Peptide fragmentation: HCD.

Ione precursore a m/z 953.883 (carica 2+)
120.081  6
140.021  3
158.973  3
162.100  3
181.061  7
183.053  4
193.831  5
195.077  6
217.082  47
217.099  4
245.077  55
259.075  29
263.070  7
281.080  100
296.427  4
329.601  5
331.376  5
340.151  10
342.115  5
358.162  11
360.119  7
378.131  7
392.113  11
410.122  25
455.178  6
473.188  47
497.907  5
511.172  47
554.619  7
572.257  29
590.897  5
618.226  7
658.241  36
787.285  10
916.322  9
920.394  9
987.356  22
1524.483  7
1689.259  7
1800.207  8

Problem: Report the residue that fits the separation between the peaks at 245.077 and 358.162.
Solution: Taking the difference yields 113.085, in agreement with leucine or isoleucine (L/I), residue mass 113.084.

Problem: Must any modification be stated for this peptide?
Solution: Yes. Modification entry: oxidation on M15.

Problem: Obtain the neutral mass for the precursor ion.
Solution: Subtract 1.00728 from the m/z and multiply the result by 2: 1905.751 Da.

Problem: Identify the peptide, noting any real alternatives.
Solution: DELDVSNFAEEFTEM[Oxidation]D
Confidence: 99%
Not ruled out: none close

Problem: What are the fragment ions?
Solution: y2 at 281.080, y3 at 410.122, y4 at 511.172, y5 at 658.241, y6 at 787.285, y7 at 916.322, y8 at 987.356, b2 at 245.077, b3 at 358.162, b4 at 473.188, b5 at 572.257, b8 at 920.394, y2-H2O at 263.070, y3-H2O at 392.113, b3-H2O at 340.151, b4-H2O at 455.178, a2 at 217.082, TEM[Oxidation] internal at 378.131, imm. F at 120.081

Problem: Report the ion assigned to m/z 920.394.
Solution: What appears at m/z 920.394 is b8, namely the first 8 residues (DELDVSNF), charge 1+.

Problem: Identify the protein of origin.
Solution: Ribosomal protein S6 kinase alpha-5 (RPS6KA5, O75582), residues 341 to 356.

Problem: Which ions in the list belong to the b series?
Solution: b2, b3, b4, b5 and b8.